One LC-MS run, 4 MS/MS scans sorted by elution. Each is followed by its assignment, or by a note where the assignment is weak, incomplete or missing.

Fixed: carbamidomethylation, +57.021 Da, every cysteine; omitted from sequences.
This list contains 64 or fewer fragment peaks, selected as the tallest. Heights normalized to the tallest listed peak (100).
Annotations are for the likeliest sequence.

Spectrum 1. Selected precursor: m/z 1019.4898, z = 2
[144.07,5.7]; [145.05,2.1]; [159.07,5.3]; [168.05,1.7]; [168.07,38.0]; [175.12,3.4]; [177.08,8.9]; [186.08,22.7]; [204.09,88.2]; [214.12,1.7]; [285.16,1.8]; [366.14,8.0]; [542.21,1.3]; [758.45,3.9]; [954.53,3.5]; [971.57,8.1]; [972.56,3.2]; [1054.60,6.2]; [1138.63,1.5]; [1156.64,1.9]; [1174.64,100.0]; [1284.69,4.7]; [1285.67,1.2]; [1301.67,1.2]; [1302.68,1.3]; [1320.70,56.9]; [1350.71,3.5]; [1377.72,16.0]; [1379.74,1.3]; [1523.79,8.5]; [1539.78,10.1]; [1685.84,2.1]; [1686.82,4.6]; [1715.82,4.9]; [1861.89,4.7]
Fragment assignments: none made
Top candidate: no peptide assigned

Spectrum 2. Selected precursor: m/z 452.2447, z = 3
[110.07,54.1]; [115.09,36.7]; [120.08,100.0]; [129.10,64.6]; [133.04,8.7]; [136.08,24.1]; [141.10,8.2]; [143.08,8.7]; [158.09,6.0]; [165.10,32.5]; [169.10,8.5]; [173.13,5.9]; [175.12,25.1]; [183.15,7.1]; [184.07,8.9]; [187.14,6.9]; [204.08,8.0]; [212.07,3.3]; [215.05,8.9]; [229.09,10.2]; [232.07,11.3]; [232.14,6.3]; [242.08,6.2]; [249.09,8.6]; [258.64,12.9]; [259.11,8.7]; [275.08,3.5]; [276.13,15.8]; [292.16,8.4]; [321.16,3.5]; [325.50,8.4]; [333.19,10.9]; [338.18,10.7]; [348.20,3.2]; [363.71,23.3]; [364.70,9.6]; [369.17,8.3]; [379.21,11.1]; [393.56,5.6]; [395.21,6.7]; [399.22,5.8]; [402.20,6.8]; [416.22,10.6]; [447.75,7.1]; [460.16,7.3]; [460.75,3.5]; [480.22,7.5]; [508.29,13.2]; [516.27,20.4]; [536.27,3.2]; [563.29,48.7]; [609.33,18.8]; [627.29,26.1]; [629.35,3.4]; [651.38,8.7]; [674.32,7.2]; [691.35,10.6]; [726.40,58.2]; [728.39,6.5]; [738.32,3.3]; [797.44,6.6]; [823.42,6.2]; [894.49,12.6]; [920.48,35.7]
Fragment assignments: none made
Top candidate: none found
Some peaks fit a peptide that may have been co-isolated: ACNNPAPLHFGR (3+), giving y1+ 175.12, b2+ 232.07, y2+ 232.14, y3+ 379.21, b4+ 460.16, y4+ 516.27, y5+ 629.35, y6+ 726.40, y7+ 797.44, y8+ 894.49

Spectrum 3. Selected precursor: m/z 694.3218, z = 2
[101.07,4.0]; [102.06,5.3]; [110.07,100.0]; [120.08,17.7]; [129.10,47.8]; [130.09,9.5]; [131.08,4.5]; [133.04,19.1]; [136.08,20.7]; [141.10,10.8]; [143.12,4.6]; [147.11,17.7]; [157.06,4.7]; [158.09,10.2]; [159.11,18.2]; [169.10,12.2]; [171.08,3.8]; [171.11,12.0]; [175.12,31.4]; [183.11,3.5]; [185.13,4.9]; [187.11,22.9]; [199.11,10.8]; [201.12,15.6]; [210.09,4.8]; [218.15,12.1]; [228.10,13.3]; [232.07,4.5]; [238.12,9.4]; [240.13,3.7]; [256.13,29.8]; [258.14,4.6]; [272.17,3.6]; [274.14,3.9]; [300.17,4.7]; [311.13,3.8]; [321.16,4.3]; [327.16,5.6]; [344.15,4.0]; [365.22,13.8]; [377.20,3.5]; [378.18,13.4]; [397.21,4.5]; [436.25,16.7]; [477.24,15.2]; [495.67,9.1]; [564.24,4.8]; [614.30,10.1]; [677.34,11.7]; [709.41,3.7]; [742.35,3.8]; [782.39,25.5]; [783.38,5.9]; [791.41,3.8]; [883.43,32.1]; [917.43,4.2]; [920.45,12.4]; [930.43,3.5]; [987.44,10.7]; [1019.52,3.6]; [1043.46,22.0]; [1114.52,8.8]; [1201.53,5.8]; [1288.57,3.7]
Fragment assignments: none made
Top candidate: no reliable match

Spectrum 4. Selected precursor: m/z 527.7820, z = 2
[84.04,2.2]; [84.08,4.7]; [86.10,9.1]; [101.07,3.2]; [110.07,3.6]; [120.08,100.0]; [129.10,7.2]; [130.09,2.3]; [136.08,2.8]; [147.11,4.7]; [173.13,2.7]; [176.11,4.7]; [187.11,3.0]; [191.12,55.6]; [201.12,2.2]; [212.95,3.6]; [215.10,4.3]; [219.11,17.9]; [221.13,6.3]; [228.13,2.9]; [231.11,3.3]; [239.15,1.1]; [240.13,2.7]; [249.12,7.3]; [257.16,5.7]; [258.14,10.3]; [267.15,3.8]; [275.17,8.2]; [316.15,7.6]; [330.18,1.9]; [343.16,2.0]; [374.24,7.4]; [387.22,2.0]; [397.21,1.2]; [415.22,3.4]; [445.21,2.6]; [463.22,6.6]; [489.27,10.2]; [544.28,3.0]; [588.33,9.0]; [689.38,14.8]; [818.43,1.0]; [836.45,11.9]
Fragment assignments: none made
Top candidate: no peptide assigned

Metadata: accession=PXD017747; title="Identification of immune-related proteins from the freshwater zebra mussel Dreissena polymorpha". The sample was prepared from Dreissena polymorpha. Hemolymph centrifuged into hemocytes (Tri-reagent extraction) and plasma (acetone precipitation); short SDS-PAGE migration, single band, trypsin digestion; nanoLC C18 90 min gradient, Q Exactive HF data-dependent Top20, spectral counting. Cleavage enzyme: trypsin. Acquired on Q Exactive HF.